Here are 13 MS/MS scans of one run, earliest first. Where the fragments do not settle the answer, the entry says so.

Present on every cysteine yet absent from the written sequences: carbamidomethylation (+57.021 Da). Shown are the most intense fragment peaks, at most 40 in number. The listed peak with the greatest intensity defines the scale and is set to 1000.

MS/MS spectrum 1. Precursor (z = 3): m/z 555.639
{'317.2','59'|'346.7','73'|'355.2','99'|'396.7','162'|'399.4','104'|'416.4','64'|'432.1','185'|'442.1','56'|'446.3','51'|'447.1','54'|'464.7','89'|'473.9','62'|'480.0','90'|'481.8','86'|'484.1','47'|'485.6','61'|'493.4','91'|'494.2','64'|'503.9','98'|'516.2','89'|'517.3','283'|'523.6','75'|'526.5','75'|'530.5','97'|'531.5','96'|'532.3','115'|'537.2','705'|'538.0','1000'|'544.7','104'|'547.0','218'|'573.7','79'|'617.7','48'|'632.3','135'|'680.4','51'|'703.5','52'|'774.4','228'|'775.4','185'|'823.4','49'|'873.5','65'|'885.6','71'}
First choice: PIHHGHLVAASEVAAR, probability 99%
Molecular formula: C73H117N25O20 | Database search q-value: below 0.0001 | Precursor neutral mass: 1663.895 Da
Annotation: 317.2 -> y3; 396.7 -> b7 2+; 416.4 -> y4; 446.3 -> b8 2+; 481.8 -> b9 2+; 517.3 -> b10 2+; 632.3 -> y6; 703.5 -> y7; 774.4 -> y8 or b7-H2O

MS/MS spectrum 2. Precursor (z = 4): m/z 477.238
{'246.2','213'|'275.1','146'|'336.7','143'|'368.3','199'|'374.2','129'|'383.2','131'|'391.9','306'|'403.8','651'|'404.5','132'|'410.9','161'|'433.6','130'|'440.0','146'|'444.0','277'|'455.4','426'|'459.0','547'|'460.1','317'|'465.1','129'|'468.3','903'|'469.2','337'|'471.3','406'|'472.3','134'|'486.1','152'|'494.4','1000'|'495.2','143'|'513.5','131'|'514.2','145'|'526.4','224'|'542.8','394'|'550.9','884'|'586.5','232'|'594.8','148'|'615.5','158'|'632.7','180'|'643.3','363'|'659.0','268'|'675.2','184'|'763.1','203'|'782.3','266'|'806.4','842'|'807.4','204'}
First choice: RRPM(ox)DESVIYEMHVK, probability 99%
Molecular formula: C81H132N24O25S2 | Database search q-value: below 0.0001 | Source protein: Glycogen debranching protein GlgX (H641_01828, U1FEG1) | Precursor neutral mass: 1904.923 Da
Annotation: 246.2 -> y2; 336.7 -> b5 2+; 383.2 -> y3; 403.8 -> y6 2+; 465.1 -> b11 3+; 494.4 -> b8 2+; 514.2 -> y4; 550.9 -> b9 2+; 632.7 -> b10 2+; 643.3 -> y5; 675.2 -> y11 2+; 806.4 -> y6; 807.4 -> y6 iso1

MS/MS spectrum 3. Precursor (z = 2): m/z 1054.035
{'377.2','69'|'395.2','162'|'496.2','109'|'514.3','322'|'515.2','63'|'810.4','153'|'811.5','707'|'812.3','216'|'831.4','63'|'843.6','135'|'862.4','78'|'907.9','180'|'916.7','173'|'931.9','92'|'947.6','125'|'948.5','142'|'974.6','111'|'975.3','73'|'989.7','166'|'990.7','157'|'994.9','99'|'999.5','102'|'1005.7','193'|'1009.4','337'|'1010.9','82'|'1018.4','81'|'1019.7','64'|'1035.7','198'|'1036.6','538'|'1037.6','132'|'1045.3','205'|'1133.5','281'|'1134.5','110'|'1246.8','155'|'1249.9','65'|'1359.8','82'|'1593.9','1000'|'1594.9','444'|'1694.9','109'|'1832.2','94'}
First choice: FKHTPHLLGEAYNWHTR, probability 90%
Molecular formula: C98H139N29O24 | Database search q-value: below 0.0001 | Precursor neutral mass: 2106.055 Da
Annotation: 395.2 -> b3-H2O or y3-H2O; 514.3 -> b4; 515.2 -> b4 iso1; 843.6 -> b7-H2O; 916.7 -> y15 2+ or b15 2+; 947.6 -> y7; 974.6 -> b8; 1045.3 -> p-H2O 2+; 1133.5 -> y9; 1134.5 -> y9 iso1; 1246.8 -> y10; 1359.8 -> y11; 1593.9 -> y13; 1594.9 -> y13 iso1; 1694.9 -> y14 or b14

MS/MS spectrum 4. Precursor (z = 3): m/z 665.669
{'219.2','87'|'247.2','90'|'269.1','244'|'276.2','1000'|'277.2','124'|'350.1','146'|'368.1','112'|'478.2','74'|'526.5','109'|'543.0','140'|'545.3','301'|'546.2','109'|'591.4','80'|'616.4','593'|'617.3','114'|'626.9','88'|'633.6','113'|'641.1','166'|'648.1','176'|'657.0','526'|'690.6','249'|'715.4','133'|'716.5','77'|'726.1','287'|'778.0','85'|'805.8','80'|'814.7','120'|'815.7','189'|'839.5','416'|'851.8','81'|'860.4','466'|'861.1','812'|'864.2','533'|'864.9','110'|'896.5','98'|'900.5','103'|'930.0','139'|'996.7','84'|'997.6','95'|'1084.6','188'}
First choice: HMVQGFTVVSGHVAPGDTR, probability 99%
Molecular formula: C86H135N27O26S | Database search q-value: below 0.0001 | Precursor neutral mass: 1993.985 Da
Annotation: 269.1 -> b2; 276.2 -> y2; 350.1 -> b3-H2O; 368.1 -> b3; 478.2 -> b4-H2O; 545.3 -> y5; 546.2 -> y5 iso1; 616.4 -> y6; 617.3 -> y6 iso1; 641.1 -> b12 2+; 690.6 -> b13 2+; 715.4 -> y7; 716.5 -> y7 iso1; 726.1 -> b14 2+; 814.7 -> y16 2+; 860.4 -> b17 2+; 864.2 -> y17 2+; 900.5 -> b8

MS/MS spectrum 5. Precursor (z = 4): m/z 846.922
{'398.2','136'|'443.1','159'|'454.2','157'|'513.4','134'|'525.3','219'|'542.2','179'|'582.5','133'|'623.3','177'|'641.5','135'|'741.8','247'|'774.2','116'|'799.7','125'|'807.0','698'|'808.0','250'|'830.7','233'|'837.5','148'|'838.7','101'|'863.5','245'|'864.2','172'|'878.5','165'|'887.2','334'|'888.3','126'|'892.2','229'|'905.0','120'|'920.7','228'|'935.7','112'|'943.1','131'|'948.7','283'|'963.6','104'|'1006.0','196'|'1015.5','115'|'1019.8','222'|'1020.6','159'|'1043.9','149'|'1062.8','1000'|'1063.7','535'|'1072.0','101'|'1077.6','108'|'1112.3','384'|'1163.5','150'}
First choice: AQGADVVAIHNSPDGININASCGSTHPEILQAK, probability 90%
Molecular formula: C142H230N44O50S | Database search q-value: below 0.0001 | Source protein: Phosphoglucosamine mutase (glmM, U1F6J0) | Precursor neutral mass: 3383.659 Da
Annotation: 443.1 -> b5; 525.3 -> b6-NH3; 542.2 -> b6; 582.5 -> b12 2+; 623.3 -> b7-H2O; 807.0 -> y15 2+; 830.7 -> b17 2+; 863.5 -> y16 2+; 887.2 -> b18 2+; 920.7 -> y17 2+; 948.7 -> y27 3+; 1062.8 -> y31 3+ or y20 2+; 1163.5 -> b12

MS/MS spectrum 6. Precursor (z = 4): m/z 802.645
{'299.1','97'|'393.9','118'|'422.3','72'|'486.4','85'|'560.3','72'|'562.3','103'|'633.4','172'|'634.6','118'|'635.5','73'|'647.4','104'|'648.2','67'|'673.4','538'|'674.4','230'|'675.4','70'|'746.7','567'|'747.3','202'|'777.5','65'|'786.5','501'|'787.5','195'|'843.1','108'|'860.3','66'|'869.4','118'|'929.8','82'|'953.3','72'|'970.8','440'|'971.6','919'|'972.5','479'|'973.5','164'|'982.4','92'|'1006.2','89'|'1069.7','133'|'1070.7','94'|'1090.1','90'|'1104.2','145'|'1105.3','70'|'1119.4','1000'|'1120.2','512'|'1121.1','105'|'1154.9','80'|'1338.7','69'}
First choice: HFFAGLLGQPEAPGTGEADQVGQPGGAADTRR, probability 90%
Molecular formula: C138H211N43O46 | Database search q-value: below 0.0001 | Precursor neutral mass: 3206.551 Da
Annotation: 393.9 -> b7 2+; 422.3 -> b8 2+; 486.4 -> b9 2+; 560.3 -> b5; 647.4 -> y20 3+; 673.4 -> b6; 674.4 -> b6 iso1; 746.7 -> y23 3+ or y7; 786.5 -> b7; 787.5 -> b7 iso1; 843.1 -> y17 2+; 970.8 -> y20 2+; 971.6 -> b9; 972.5 -> b9 iso1; 1006.2 -> y21 2+; 1119.4 -> y23 2+; 1154.9 -> b23 2+

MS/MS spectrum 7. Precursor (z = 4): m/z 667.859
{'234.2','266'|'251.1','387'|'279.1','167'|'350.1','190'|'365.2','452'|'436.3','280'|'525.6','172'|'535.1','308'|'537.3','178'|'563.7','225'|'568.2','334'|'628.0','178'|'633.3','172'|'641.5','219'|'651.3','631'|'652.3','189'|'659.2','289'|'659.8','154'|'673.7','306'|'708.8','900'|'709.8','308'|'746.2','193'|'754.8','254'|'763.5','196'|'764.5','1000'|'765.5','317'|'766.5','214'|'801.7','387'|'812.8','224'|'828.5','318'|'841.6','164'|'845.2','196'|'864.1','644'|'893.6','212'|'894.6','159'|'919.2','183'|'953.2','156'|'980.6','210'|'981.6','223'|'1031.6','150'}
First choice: KIVSSIAHGAAVPLAWSSEINTAMSK, probability 99%
Molecular formula: C118H194N32O36S | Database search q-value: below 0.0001 | Source protein: Probable sugar-binding periplasmic protein (H641_05700, U1EXT0) | Precursor neutral mass: 2667.407 Da
Annotation: 234.2 -> y2; 365.2 -> y3; 436.3 -> y4; 537.3 -> y5; 568.2 -> b12 2+; 633.3 -> y6-H2O; 651.3 -> y6; 652.3 -> y6 iso1; 708.8 -> b15 2+; 764.5 -> y7; 765.5 -> y7 iso1; 801.7 -> b16 2+; 812.8 -> b24 3+; 841.6 -> b25 3+ or y25-H2O 3+; 845.2 -> b17 2+; 893.6 -> b9 or y8; 953.2 -> b19 2+; 980.6 -> y9

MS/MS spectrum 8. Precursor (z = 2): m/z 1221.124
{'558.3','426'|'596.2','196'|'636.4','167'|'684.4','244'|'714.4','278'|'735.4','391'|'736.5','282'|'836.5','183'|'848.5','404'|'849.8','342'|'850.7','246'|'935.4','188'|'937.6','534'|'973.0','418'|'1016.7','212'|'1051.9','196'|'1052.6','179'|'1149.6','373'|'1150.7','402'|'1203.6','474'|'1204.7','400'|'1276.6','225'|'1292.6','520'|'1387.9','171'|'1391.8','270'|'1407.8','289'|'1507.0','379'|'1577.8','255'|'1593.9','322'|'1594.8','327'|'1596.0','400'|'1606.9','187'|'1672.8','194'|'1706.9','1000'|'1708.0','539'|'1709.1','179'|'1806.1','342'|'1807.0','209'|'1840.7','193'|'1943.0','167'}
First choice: NLAEAHVLSVDQLNTYDVVNAR, probability 99%
Molecular formula: C105H169N31O36 | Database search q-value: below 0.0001 | Source protein: Large ribosomal subunit protein uL4 (rplD, U1F7X2) | Precursor neutral mass: 2440.233 Da
Annotation: 558.3 -> y5; 636.4 -> b6; 735.4 -> b7; 836.5 -> y7; 848.5 -> b8; 935.4 -> b9; 937.6 -> y8; 1016.7 -> b10-H2O; 1149.6 -> b11; 1292.6 -> y11; 1407.8 -> y12; 1507.0 -> y13; 1577.8 -> a15; 1593.9 -> y14; 1594.8 -> y14 iso1; 1706.9 -> y15; 1708.0 -> y15 iso1; 1806.1 -> y16; 1807.0 -> y16 iso1; 1943.0 -> y17

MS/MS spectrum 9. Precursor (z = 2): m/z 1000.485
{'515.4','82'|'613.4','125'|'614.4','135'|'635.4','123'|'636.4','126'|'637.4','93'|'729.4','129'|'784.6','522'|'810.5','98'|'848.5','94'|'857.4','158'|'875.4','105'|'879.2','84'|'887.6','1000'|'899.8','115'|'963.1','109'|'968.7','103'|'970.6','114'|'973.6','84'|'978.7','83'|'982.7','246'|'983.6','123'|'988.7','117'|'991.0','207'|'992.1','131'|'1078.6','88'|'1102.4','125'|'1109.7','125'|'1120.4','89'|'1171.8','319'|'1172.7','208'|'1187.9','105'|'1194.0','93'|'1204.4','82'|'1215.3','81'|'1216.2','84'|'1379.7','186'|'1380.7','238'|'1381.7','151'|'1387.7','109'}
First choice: ILPMQQEDFEGVFTAM(ox)K, probability 60%
Precursor neutral mass: 1998.955 Da
Annotation: 613.4 -> y5; 887.6 -> y15 2+; 1102.4 -> b9; 1387.7 -> b12

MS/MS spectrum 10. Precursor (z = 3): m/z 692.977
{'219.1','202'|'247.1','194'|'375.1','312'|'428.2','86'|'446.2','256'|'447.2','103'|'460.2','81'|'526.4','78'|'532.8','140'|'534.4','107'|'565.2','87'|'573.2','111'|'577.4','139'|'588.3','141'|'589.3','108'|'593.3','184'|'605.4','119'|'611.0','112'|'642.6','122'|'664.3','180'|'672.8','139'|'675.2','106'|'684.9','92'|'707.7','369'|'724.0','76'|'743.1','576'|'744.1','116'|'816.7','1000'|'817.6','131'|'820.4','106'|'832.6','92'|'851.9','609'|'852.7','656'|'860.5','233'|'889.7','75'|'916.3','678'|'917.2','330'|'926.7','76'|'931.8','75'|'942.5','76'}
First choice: DMQAFAMFASDLDDTSRR, probability 90%
Molecular formula: C86H133N25O31S2 | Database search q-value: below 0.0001 | Source protein: ATP synthase subunit alpha (atpA, U1GMK3) | Precursor neutral mass: 2075.909 Da
Annotation: 219.1 -> a2; 247.1 -> b2; 375.1 -> b3; 428.2 -> b4-H2O or y11 3+; 446.2 -> b4; 447.2 -> b4 iso1; 532.8 -> y9 2+; 593.3 -> b5; 611.0 -> y16 3+; 664.3 -> b6; 707.7 -> y12 2+; 743.1 -> y13 2+; 816.7 -> y14 2+; 851.9 -> y15 2+; 916.3 -> y16 2+; 942.5 -> b8

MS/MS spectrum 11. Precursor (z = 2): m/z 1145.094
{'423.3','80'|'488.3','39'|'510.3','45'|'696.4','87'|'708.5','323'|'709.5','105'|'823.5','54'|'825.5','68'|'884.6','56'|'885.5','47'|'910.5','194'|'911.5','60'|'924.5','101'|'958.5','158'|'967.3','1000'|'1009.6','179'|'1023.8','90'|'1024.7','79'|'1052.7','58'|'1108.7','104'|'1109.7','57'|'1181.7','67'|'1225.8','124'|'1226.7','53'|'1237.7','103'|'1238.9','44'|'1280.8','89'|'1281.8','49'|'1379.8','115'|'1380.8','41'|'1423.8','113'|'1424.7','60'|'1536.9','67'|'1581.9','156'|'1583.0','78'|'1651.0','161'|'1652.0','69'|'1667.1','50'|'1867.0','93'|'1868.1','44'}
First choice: AGIDPGKNLWEVVSDGLDYIK, probability 99%
Molecular formula: C104H161N25O33 | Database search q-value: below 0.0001 | Source protein: Energy-dependent translational throttle protein EttA (ettA, U1F9B2) | Precursor neutral mass: 2288.173 Da
Annotation: 423.3 -> y3; 708.5 -> y6; 709.5 -> y6 iso1; 823.5 -> y7; 910.5 -> y8; 911.5 -> y8 iso1; 967.3 -> y17 2+; 1009.6 -> y9; 1052.7 -> b10; 1108.7 -> y10; 1181.7 -> b11; 1237.7 -> y11; 1238.9 -> y11 iso1; 1280.8 -> b12; 1281.8 -> b12 iso1; 1379.8 -> b13; 1380.8 -> b13 iso1; 1423.8 -> y12; 1424.7 -> y12 iso1; 1536.9 -> y13; 1581.9 -> b15; 1583.0 -> b15 iso1; 1651.0 -> y14; 1652.0 -> y14 iso1; 1867.0 -> b18; 1868.1 -> b18 iso1

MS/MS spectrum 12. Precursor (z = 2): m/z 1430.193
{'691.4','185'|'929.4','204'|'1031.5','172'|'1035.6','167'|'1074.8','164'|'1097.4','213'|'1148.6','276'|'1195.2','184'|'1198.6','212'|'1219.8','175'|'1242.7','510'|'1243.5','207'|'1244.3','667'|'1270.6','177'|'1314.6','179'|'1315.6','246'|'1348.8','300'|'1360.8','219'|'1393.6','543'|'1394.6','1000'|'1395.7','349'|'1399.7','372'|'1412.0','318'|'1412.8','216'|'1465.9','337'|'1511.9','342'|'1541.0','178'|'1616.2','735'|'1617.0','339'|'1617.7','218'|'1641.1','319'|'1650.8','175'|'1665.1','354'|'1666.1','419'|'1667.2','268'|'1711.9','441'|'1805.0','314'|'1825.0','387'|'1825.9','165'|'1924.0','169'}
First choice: TFAYTNHTVLAEALETWEMSIFER, probability 90%
Molecular formula: C130H191N31O40S | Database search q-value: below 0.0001 | Source protein: Alpha-1,4 glucan phosphorylase (L860_08970, A0A9X5LU22) | Precursor neutral mass: 2858.371 Da
Annotation: 1035.6 -> b9; 1097.4 -> y8; 1148.6 -> b10; 1198.6 -> y9; 1219.8 -> b11; 1348.8 -> b12; 1511.9 -> y12; 1641.1 -> y13; 1711.9 -> y14; 1825.0 -> y15; 1825.9 -> y15 iso1; 1924.0 -> y16

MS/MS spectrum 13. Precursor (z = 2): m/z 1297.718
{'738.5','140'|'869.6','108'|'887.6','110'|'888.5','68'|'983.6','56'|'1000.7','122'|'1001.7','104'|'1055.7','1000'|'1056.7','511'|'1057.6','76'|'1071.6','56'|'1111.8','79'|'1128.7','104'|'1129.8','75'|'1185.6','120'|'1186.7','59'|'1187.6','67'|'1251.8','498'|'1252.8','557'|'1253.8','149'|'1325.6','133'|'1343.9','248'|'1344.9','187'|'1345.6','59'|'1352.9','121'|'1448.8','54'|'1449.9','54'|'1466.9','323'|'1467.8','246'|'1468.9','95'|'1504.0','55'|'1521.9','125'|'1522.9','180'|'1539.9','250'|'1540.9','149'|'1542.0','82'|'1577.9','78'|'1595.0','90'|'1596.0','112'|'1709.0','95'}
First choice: TLLTDLVMLQGGTPVPSQILVDAGR, probability 90%
Molecular formula: C114H196N30O36S | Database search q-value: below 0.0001 | Source protein: Dihydroorotase (pyrC, U1GNS3) | Precursor neutral mass: 2593.421 Da
Annotation: 738.5 -> b7-H2O; 869.6 -> b8-H2O; 887.6 -> b8; 888.5 -> b8 iso1; 983.6 -> b9-NH3; 1000.7 -> b9; 1055.7 -> y10; 1056.7 -> y10 iso1; 1111.8 -> b10-NH3; 1128.7 -> b10; 1129.8 -> b10 iso1; 1251.8 -> y12; 1343.9 -> b13; 1344.9 -> b13 iso1; 1352.9 -> y13; 1448.8 -> y15-H2O; 1449.9 -> y15-NH3; 1466.9 -> y15; 1467.8 -> y15 iso1; 1521.9 -> b15-H2O; 1522.9 -> b15-NH3; 1539.9 -> b15; 1540.9 -> b15 iso1; 1577.9 -> y16-NH3; 1595.0 -> y16

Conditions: The sample comes from Cutibacterium granulosum DSM 20700. The proteins were cleaved with trypsin. Recorded with CID fragmentation (instrument: Orbitrap Fusion Lumos). Low-resolution MS/MS; allow 0.5 m/z on fragment masses.